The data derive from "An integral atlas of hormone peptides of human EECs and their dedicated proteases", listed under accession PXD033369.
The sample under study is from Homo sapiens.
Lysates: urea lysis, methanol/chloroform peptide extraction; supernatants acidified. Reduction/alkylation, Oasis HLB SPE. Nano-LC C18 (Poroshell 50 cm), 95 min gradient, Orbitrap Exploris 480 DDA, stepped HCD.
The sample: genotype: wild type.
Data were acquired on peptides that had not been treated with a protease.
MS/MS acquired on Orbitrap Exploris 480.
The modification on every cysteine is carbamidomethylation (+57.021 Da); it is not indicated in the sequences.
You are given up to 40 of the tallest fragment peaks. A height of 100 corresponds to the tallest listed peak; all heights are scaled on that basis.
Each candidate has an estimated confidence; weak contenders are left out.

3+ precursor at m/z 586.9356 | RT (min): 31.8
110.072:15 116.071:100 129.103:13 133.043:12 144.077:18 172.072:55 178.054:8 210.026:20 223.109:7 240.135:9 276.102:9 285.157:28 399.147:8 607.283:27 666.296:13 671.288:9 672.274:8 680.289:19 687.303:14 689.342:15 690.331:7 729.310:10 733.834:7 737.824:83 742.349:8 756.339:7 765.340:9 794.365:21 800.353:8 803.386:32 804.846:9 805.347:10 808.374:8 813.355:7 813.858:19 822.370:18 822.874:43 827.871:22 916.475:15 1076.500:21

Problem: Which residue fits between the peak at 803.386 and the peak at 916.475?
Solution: Gap 113.089: leucine or isoleucine (L/I), residue mass 113.084.

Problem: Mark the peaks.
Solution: 110.072: Imm-H, 116.071: y(1), 133.043: Imm-C(cam), 144.077: a(2), 172.072: b(2), 276.102: y(2), 285.157: b(3), 399.147: int TCH, 607.283: y(10)++, 687.303: y(11)++, 689.342: y(6), 729.310: y(12)-NH3++, 733.834: b(13)-NH3++, 737.824: y(12)++, 742.349: b(13)++, 794.365: y(13)++, 803.386: y(7), 813.355: b(14)-H2O++, 813.858: b(14)-NH3++, 822.370: b(14)++, 822.874: y(14)++, 916.475: y(8), 1076.500: y(9)

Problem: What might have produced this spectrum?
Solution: NGITCHCINGRLSCP (0.99)

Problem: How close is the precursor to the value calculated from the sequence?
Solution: Calculation gives m/z 586.9326, hence an error of +5.1 ppm.